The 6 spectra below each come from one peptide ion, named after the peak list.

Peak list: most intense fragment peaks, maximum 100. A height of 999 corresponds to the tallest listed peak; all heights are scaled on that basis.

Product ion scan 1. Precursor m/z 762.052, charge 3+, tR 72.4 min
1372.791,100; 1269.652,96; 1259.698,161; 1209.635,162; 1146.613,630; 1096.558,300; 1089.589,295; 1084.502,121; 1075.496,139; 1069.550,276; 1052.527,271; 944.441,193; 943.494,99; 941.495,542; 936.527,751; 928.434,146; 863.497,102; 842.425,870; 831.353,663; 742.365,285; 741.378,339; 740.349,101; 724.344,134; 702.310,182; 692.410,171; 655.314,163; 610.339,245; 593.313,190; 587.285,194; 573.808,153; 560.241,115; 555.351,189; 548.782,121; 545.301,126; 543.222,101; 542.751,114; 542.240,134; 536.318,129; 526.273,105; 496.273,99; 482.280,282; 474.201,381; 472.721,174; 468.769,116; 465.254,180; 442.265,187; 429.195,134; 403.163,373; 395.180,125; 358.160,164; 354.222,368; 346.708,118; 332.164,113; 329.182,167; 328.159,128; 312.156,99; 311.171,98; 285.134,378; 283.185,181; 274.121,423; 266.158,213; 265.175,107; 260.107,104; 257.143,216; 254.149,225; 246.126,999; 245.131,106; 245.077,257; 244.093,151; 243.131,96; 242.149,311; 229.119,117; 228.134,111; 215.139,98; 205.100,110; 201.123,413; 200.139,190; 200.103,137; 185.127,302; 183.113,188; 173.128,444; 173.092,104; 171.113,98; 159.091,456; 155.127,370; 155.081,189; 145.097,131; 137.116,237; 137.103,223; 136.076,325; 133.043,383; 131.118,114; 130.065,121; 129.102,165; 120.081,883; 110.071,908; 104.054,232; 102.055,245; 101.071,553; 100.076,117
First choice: C[Carbamidomethyl]IEALDELASLQVTMQQAQK[Label:13C(6)15N(2)]
Probability: 99%
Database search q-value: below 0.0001
Protein's organism: Homo sapiens
Measured neutral mass: 2283.134 Da
Order taken from the database: C1-I2, A9-L11
Fragment ions:
| m/z | ion |
|---|---|
| 101.071 | imm Q |
| 102.055 | imm E |
| 104.054 | imm M |
| 133.043 | a1 |
| 137.116 | y1-18 |
| 155.127 | y1 |
| 246.126 | a2 |
| 265.175 | y2-18 |
| 266.158 | y2-17 |
| 274.121 | b2 |
| 283.185 | y2 |
| 311.171 | SLQ-18 internal |
| 328.159 | QQA internal |
| 329.182 | SLQ internal |
| 332.164 | VTM internal |
| 354.222 | y3 |
| 358.160 | LDE internal |
| 403.163 | b3 |
| 429.195 | EALD internal |
| 442.265 | LQVT internal |
| 465.254 | y4-17 |
| 474.201 | b4 |
| 482.280 | y4 |
| 526.273 | y9-18^2 |
| 587.285 | b5 |
| 593.313 | y5-17 |
| 610.339 | y5 |
| 702.310 | b6 |
| 741.378 | y6 |
| 831.353 | b7 |
| 842.425 | y7 |
| 941.495 | y8 |
| 944.441 | b8 |
| 1052.527 | y9-17 |
| 1069.550 | y9 |
| 1084.502 | b10-18 |

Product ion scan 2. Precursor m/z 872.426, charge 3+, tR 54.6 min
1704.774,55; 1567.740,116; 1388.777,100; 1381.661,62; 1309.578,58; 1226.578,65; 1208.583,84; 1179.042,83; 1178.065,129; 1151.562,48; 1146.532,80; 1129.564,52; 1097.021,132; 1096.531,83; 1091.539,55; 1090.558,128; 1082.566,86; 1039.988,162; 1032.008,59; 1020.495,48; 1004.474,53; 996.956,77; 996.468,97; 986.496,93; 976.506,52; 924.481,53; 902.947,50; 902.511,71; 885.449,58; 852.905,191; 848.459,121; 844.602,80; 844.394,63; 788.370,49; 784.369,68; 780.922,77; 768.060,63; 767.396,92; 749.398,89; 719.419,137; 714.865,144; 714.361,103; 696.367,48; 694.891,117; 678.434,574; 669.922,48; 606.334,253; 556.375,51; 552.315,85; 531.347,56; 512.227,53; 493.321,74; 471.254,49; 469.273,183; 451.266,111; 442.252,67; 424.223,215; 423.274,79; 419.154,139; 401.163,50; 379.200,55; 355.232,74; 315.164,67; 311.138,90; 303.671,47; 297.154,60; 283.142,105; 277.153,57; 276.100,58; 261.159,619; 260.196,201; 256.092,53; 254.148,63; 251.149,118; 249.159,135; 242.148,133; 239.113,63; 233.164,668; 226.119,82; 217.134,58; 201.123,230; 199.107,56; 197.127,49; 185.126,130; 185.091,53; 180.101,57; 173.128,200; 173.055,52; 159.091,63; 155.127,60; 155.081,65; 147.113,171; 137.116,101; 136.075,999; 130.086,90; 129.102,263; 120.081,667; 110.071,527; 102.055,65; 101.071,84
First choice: LFYLSGMVHGEYQNQEIHNLGR[Label:13C(6)15N(4)]
Probability: 99%
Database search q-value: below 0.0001
Protein's organism: Homo sapiens
Measured neutral mass: 2614.256 Da
Order taken from the database: L1-F2, G6-V8, G10-E11, Y12-Q13
Fragment ions:
| m/z | ion |
|---|---|
| 101.071 | imm Q |
| 102.055 | imm E |
| 110.071 | imm H |
| 120.081 | imm F |
| 136.075 | imm Y |
| 173.128 | LS-28 internal |
| 185.126 | y1 |
| 201.123 | LS internal |
| 233.164 | a2 |
| 242.148 | y2 |
| 249.159 | YL-28 internal |
| 251.149 | IH internal |
| 261.159 | b2 |
| 276.100 | SGM internal |
| 277.153 | YL internal |
| 283.142 | FY-28 internal |
| 303.671 | y5^2 |
| 311.138 | FY internal |
| 355.232 | y3 |
| 424.223 | b3 |
| 451.266 | y4-18 |
| 469.273 | y4 |
| 606.334 | y5 |
| 719.419 | y6 |
| 784.369 | y13^2 |
| 844.394 | y14-17^2 |
| 848.459 | y7 |
| 852.905 | y14^2 |
| 976.506 | y8 |
| 996.468 | y17^2 |
| 996.956 | b17-17^2 |
| 1039.988 | y18^2 |
| 1090.558 | y9 |
| 1096.531 | y19^2 |
| 1178.065 | y20^2 |
| 1179.042 | b20-17^2 |
| 1381.661 | y11 |
| 1567.740 | y13 |

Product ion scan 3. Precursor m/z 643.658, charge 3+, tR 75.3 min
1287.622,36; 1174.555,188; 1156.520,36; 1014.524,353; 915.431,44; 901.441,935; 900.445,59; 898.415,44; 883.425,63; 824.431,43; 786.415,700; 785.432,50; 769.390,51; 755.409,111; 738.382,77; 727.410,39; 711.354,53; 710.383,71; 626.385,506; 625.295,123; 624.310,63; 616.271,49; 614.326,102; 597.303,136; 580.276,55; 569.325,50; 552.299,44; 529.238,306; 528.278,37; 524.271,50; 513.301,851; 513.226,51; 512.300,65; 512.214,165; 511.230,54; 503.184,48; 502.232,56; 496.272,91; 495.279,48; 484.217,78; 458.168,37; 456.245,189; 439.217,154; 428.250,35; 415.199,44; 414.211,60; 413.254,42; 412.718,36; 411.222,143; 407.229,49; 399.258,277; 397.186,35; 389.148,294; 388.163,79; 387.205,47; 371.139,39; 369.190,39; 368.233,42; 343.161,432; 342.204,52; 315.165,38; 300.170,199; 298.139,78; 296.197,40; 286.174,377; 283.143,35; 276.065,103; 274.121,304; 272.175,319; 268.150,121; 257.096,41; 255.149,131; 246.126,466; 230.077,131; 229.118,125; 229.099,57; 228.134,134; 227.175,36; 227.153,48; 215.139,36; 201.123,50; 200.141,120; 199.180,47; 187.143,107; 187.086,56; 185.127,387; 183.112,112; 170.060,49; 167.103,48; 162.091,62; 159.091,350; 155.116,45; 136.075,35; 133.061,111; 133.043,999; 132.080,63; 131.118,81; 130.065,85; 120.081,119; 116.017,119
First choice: WLNDLLC[Carbamidomethyl]LDC[Carbamidomethyl]LNITR[Label:13C(6)15N(4)]
Probability: 99%
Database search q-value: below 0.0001
Protein's organism: Homo sapiens
Measured neutral mass: 1927.952 Da
Order taken from the database: W1-L2
Fragment ions:
| m/z | ion |
|---|---|
| 133.043 | imm C(cam) |
| 159.091 | imm W |
| 185.127 | y1 |
| 187.143 | IT-28 internal |
| 199.180 | LL-28 internal |
| 201.123 | DL-28 internal |
| 215.139 | IT internal |
| 227.175 | LL internal |
| 228.134 | LN internal |
| 229.118 | DL internal |
| 230.077 | ND internal |
| 246.126 | LC[Carbamidomethyl]-28 internal |
| 272.175 | a2 |
| 274.121 | LC[Carbamidomethyl] internal |
| 276.065 | DC[Carbamidomethyl] internal |
| 286.174 | y2 |
| 300.170 | b2 |
| 342.204 | DLL internal |
| 343.161 | LND internal |
| 387.205 | LLC[Carbamidomethyl] internal |
| 388.163 | C[Carbamidomethyl]LN internal |
| 389.148 | C[Carbamidomethyl]LD internal |
| 397.186 | b3-17 |
| 399.258 | y3 |
| 414.211 | b3 |
| 456.245 | LNDL internal |
| 496.272 | y4-17 |
| 502.232 | DLLC[Carbamidomethyl] internal |
| 511.230 | b4-18 |
| 512.214 | b4-17 |
| 513.301 | y4 |
| 529.238 | b4 |
| 624.310 | b5-18 |
| 625.295 | b5-17 |
| 626.385 | y5 |
| 727.410 | a6 |
| 738.382 | b6-17 |
| 755.409 | b6 |
| 769.390 | y6-17 |
| 786.415 | y6 |
| 883.425 | y7-18 |
| 898.415 | b7-17 |
| 901.441 | y7 |
| 915.431 | b7 |
| 1014.524 | y8 |
| 1174.555 | y9 |

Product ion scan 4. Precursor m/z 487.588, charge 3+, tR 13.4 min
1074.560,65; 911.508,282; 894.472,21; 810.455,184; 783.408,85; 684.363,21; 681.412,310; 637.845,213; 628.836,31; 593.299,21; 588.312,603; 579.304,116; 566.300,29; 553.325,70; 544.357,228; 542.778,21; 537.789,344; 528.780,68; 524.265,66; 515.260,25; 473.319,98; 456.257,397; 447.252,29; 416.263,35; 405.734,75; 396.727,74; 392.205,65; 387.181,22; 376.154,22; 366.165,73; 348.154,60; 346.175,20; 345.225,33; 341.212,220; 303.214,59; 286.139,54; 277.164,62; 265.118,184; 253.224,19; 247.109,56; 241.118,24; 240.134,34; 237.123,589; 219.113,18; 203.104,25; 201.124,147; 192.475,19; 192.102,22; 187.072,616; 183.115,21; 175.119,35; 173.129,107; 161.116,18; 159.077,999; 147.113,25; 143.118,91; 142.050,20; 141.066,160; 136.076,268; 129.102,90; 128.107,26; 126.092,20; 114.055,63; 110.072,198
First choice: DAVTYTEHAK[Acetyl]RK
Probability: 90%
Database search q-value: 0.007
Protein's organism: Homo sapiens
Measured neutral mass: 1459.742 Da
Order taken from the database: D1-A2
Fragment ions:
| m/z | ion |
|---|---|
| 110.072 | imm H |
| 126.092 | imm K(ac)-17 |
| 129.102 | y1-18 |
| 136.076 | imm Y |
| 143.118 | imm K(ac) |
| 147.113 | y1 |
| 159.077 | a2 |
| 173.129 | VT-28 internal |
| 183.115 | VT-18 internal |
| 187.072 | b2 |
| 201.124 | VT internal |
| 237.123 | TY-28 internal |
| 247.109 | TY-18 internal |
| 265.118 | TY internal |
| 286.139 | b3 |
| 303.214 | y2 |
| 341.212 | y5^2 |
| 348.154 | TYT-18 internal |
| 366.165 | TYT internal |
| 396.727 | y6-18^2 |
| 405.734 | y6^2 |
| 447.252 | y7-18^2 |
| 456.257 | y7^2 |
| 473.319 | y3 |
| 528.780 | y8-18^2 |
| 537.789 | y8^2 |
| 544.357 | y4 |
| 579.304 | y9-18^2 |
| 588.312 | y9^2 |
| 628.836 | y10-18^2 |
| 637.845 | y10^2 |
| 681.412 | y5 |
| 810.455 | y6 |
| 894.472 | y7-17 |
| 911.508 | y7 |
| 1074.560 | y8 |

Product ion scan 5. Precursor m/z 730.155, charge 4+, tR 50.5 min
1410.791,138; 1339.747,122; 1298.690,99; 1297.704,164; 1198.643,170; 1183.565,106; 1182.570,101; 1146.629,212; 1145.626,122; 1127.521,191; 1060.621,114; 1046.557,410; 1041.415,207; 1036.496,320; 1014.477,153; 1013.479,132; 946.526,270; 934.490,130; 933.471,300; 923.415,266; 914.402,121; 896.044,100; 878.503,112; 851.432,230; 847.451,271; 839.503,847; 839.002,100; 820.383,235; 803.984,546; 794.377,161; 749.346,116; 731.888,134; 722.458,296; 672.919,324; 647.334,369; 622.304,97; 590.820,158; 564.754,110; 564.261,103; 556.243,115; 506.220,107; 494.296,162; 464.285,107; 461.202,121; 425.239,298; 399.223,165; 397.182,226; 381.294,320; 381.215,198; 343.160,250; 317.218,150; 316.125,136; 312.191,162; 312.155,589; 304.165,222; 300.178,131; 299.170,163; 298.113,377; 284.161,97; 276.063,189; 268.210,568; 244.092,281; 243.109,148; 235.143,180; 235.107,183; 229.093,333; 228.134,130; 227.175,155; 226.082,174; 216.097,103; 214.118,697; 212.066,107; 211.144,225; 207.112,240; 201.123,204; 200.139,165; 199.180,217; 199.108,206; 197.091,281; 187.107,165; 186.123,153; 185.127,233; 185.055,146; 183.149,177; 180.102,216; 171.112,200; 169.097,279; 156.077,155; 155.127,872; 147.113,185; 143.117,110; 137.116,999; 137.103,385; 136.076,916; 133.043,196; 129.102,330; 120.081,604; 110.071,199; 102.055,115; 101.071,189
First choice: VNEYK[Label:13C(6)15N(2)]ENQNIAYVSLR[Label:13C(6)15N(4)]PAQTTVLIK[Label:13C(6)15N(2)]
Probability: 99%
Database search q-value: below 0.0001
Protein's organism: Homo sapiens
Measured neutral mass: 2916.591 Da
Order taken from the database: V1-N2, K5-Q8, S14-R16, P17-V22
Fragment ions:
| m/z | ion |
|---|---|
| 101.071 | imm Q |
| 102.055 | imm E |
| 136.076 | imm Y |
| 137.116 | y1-18 |
| 155.127 | y1 |
| 186.123 | a2 |
| 197.091 | b2-17 |
| 214.118 | b2 |
| 268.210 | y2 |
| 299.170 | NIA internal |
| 343.160 | b3 |
| 381.294 | y3 |
| 464.285 | SLR[Label:13C(6)15N(4)]P internal |
| 506.220 | b4 |
| 564.261 | b9^2 |
| 647.334 | b16^3 |
| 672.919 | y12^2 |
| 722.458 | y13^2 |
| 803.984 | y14^2 |
| 839.503 | y15^2 |
| 896.044 | y16^2 |
| 1013.479 | b8 |
| 1014.477 | b8 iso1 |
| 1127.521 | b9 |

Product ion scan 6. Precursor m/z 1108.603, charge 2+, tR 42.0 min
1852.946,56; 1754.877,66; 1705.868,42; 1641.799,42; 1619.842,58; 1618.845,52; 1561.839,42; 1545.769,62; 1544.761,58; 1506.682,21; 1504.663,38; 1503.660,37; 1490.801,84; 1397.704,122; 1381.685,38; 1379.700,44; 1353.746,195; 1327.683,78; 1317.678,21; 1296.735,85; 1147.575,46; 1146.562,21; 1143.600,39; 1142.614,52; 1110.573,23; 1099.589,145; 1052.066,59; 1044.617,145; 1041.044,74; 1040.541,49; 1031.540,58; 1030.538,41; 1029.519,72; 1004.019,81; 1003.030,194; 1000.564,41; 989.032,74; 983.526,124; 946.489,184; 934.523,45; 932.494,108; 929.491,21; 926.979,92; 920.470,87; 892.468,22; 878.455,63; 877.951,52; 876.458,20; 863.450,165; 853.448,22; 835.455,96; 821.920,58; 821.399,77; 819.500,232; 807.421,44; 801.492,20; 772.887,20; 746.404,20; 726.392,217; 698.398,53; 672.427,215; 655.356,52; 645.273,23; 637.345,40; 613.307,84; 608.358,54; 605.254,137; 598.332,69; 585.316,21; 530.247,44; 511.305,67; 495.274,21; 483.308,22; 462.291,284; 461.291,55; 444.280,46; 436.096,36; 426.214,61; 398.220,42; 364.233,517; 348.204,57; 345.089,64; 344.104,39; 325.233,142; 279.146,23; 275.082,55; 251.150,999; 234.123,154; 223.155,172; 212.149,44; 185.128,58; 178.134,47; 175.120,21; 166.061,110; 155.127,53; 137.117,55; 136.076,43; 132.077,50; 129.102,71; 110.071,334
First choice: LHIFSGAHGPEK[Label:13C(6)15N(2)]DFPLHLGK[Label:13C(6)15N(2)]
Probability: 99%
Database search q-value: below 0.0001
Protein's organism: Homo sapiens
Measured neutral mass: 2215.191 Da
Order taken from the database: P10-E11
Fragment ions:
| m/z | ion |
|---|---|
| 110.071 | imm H |
| 137.117 | y1-18 |
| 155.127 | y1 |
| 212.149 | y2 |
| 223.155 | a2 |
| 251.150 | b2 |
| 325.233 | y3 |
| 348.204 | PLH internal |
| 364.233 | b3 |
| 398.220 | HIF internal |
| 444.280 | y4-18 |
| 462.291 | y4 |
| 483.308 | a4 |
| 495.274 | FPLH internal |
| 511.305 | b4 |
| 598.332 | b5 |
| 637.345 | b6-18 |
| 655.356 | b6 |
| 672.427 | y6 |
| 698.398 | a7 |
| 726.392 | b7 |
| 772.887 | b14^2 |
| 819.500 | y7 |
| 835.455 | a8 |
| 853.448 | y16^2 |
| 863.450 | b8 |
| 877.951 | b16^2 |
| 878.455 | b16^2 iso1 |
| 920.470 | b9 |
| 926.979 | y17^2 |
| 934.523 | y8 |
| 946.489 | b17^2 |
| 983.526 | y18^2 |
| 1003.030 | b18^2 |
| 1031.540 | b19^2 |
| 1052.066 | y19^2 |
| 1099.589 | prec-18^2 |
| 1146.562 | b11 |
| 1296.735 | y11 |
| 1353.746 | y12 |
| 1379.700 | b13-18 |
| 1397.704 | b13 |
| 1490.801 | y13 |
| 1544.761 | b14 |
| 1545.769 | b14 iso1 |
| 1561.839 | y14 |
| 1618.845 | y15 |
| 1619.842 | y15 iso1 |
| 1641.799 | b15 |
| 1705.868 | y16 |
| 1754.877 | b16 |
| 1852.946 | y17 |

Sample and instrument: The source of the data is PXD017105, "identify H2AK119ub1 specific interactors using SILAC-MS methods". Biological source: Homo sapiens. Sample conditions: strain: HEK293T; material: nuclear extract pull-down; extract: mononucleosome pull-down, in-gel digest; bait: H2AK119ub1 mononucleosome and unmodified H2A mononucleosome mixed. Proteins were cut into peptides with trypsin. Fragment spectra were generated by HCD and measured on Q Exactive.